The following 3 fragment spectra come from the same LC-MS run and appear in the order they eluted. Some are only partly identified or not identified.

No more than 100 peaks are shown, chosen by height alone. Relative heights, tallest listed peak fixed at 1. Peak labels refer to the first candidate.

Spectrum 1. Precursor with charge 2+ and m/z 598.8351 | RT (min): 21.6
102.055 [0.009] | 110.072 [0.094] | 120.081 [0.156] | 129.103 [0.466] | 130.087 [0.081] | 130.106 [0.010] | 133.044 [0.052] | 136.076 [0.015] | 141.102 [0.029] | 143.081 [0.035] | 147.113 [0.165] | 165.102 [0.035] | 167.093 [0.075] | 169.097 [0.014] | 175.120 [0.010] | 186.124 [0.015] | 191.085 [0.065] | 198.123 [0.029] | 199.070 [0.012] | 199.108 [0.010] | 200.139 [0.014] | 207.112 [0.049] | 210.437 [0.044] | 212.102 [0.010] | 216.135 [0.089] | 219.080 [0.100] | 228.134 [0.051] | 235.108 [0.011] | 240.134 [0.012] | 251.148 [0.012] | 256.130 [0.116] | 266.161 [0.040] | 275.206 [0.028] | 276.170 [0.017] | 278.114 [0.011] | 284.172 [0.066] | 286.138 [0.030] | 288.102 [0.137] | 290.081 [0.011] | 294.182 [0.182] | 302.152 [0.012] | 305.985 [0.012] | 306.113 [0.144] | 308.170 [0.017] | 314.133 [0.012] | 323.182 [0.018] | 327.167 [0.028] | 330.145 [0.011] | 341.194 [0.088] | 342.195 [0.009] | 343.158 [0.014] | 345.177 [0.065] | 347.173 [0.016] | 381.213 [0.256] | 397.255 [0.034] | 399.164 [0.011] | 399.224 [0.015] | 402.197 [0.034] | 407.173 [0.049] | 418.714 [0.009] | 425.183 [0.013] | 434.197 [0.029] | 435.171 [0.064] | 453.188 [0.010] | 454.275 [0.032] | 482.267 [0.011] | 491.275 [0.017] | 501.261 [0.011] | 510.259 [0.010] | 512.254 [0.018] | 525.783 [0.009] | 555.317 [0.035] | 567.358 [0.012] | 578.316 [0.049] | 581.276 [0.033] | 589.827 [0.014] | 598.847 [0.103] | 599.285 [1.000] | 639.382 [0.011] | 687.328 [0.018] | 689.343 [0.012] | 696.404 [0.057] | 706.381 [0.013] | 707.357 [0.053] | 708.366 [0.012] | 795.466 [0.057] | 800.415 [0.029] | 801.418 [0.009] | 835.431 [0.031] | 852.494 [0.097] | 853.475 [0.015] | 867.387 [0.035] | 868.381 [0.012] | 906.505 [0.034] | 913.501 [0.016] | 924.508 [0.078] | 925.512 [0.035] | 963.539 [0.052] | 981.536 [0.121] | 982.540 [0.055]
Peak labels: 102.055 immonium E, 110.072 immonium H, 129.103 y1-H2O, 130.087 y1-NH3, 130.106 y1-H2O 13C, 147.113 y1, 198.123 b2-H2O, 199.108 b2-NH3, 216.135 b2, 266.161 y2-H2O, 284.172 y2, 286.138 internal EGV, 327.167 b3-H2O, 345.177 b3, 381.213 internal VE[Carbamidomethyl]I-H2O, 397.255 y3, 399.224 internal VE[Carbamidomethyl]I, 402.197 b4, 482.267 y8-H2O++, 491.275 y8++, 501.261 b5, 525.783 b9++, 555.317 y9++, 589.827 prec-H2O++, 687.328 b6, 696.404 y5, 795.466 y6, 800.415 b7, 801.418 b7 13C, 852.494 y7, 913.501 b8, 981.536 y8, 982.540 y8 13C
Match: SKEGVE[Carbamidomethyl]ILHK 70%; else another sequence or form 30%
Observed mass: 1195.656 Da

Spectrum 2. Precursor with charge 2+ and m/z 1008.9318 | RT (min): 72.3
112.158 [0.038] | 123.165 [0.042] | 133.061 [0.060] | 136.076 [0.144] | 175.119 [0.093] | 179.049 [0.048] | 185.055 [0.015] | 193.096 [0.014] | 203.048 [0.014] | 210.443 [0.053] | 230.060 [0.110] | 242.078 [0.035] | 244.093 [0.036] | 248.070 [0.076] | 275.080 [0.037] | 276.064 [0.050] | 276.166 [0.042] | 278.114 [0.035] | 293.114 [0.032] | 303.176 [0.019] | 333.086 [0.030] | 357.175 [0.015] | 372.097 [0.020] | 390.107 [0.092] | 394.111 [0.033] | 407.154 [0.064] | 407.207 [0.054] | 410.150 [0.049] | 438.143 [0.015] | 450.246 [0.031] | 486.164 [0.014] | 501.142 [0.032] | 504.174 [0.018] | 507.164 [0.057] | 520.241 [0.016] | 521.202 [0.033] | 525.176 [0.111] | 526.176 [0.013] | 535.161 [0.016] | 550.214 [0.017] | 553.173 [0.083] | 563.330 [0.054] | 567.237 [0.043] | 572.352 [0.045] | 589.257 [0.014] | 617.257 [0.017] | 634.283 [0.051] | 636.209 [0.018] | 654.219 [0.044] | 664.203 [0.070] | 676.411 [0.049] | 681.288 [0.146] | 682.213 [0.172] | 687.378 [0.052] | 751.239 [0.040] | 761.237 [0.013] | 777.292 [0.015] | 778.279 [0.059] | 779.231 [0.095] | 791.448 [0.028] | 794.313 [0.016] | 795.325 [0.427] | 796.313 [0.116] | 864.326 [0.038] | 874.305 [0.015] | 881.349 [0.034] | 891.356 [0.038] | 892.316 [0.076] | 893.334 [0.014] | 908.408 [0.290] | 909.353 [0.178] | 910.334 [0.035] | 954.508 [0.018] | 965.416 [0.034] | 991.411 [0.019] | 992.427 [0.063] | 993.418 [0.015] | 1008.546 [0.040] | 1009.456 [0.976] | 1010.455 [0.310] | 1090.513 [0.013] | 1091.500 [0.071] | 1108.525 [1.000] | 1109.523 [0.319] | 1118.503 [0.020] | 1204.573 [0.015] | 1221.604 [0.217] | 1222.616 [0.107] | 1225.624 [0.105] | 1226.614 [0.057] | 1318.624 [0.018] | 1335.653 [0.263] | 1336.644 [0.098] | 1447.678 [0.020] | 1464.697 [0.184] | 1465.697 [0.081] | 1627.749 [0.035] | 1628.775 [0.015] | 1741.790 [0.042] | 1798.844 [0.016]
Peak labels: 136.076 immonium Y, 175.119 y1, 244.093 internal EN, 248.070 a2, 275.080 internal NC[Carbamidomethyl], 276.064 b2, 276.166 y2, 278.114 internal GGY, 293.114 internal YE, 333.086 b3, 357.175 internal ENI, 372.097 b4-H2O, 390.107 b4, 407.154 internal YEN, 407.207 y3, 438.143 internal C[Carbamidomethyl]GGY, 520.241 internal YENI, 525.176 a5, 526.176 a5 13C, 535.161 b5-H2O, 550.214 y4-NH3, 553.173 b5, 567.237 y4, 654.219 a6, 664.203 b6-H2O, 681.288 y5, 682.213 b6, 779.231 b7-NH3, 795.325 y6, 881.349 a8, 892.316 b8-NH3, 908.408 y7, 909.353 b8, 992.427 y8-NH3, 1090.513 y9-H2O, 1091.500 y9-NH3, 1108.525 y9, 1109.523 y9 13C, 1204.573 y10-NH3, 1221.604 y10, 1222.616 y10 13C, 1318.624 y11-NH3, 1335.653 y11, 1447.678 y12-NH3, 1464.697 y12, 1465.697 y12 13C, 1627.749 y13, 1741.790 y15
Match: N[Deamidated]C[Carbamidomethyl]GGYENIVTLNNC[Carbamidomethyl]MTR 99%
Calculated mass: 2015.8499 Da; Observed mass: 2015.849 Da

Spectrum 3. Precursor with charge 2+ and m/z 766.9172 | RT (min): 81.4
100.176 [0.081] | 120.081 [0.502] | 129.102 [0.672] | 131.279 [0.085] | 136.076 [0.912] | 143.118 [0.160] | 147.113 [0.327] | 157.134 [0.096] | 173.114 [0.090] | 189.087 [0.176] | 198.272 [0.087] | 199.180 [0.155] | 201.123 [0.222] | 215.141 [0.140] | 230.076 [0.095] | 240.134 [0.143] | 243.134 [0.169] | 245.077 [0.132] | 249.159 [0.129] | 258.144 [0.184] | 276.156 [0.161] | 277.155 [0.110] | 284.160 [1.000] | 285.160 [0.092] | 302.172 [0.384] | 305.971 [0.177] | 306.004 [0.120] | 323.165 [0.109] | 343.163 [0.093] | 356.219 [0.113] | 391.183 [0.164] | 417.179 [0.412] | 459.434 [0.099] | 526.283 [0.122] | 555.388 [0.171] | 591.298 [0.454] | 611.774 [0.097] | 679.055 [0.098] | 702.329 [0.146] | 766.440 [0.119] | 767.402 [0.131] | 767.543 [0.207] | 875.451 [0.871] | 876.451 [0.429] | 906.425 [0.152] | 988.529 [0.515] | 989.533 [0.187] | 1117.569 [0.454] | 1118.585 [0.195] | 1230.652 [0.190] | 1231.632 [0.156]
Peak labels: 129.102 y1-H2O, 147.113 y1, 189.087 b2, 201.123 internal SI, 215.141 internal IE-CO, 243.134 internal IE, 245.077 internal DE, 258.144 y2-H2O, 276.156 y2, 284.160 b3-H2O, 302.172 b3, 356.219 internal IIE, 391.183 y3, 526.283 b5-H2O, 591.298 y5, 702.329 y6-NH3, 875.451 y8, 876.451 y8 13C, 988.529 y9, 989.533 y9 13C, 1117.569 y10, 1230.652 y11
Match: TSIIELGVQSLDEK isolated at M+1 99%
Calculated mass: 1530.8141 Da; Observed mass: 1531.820 Da (M+1 peak)

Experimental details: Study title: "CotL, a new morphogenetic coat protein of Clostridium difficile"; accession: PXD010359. Sample origin: Clostridioides difficile 630. Recorded for this sample: strain: 630; material: spores; extract: total spore proteins, urea 8 M. Proteolytic enzyme: trypsin. The instrument in this experiment was Q Exactive HF; ions were fragmented by HCD.